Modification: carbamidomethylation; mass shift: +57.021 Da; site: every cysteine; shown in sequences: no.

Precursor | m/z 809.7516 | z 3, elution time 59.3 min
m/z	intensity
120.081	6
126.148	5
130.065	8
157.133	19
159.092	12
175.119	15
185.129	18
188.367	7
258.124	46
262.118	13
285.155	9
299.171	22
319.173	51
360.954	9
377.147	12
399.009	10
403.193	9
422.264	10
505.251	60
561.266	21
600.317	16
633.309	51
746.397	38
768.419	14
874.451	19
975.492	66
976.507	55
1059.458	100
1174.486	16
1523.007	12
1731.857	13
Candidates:
- WALQTPTELQGNITQIQWGSR: 90%
Modifications: none | Chemical formula: C108H167N31O33 | Precursor mass error: -0.5 ppm | Bond coverage: 9 of 20 | Protein: Intraflagellar transport protein 140 homolog (IFT140, Q96RY7) | Protein's organism: Homo sapiens | Order not shown by the fragments: W1-A2, L3-T5, P6-I13, G19-S20
Interpreted peaks:
120.081	6	?
126.148	5	?
130.065	8	?
157.133	19	internal AL-CO
159.092	12	imm W
175.119	15	y1
185.129	18	internal AL
188.367	7	?
258.124	46	b2
262.118	13	?
285.155	9	internal GNI
299.171	22	internal LQG
319.173	51	y3
360.954	9	?
377.147	12	?
399.009	10	?
403.193	9	?
422.264	10	?
505.251	60	y4
561.266	21	?
600.317	16	b5
633.309	51	y5
746.397	38	y6
768.419	14	?
874.451	19	y7
975.492	66	y8
976.507	55	?
1059.458	100	?
1174.486	16	?
1523.007	12	?
1731.857	13	?

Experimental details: The sample analysed here came from Homo sapiens. Digestion protease: trypsin. Tandem mass spectra were obtained by HCD.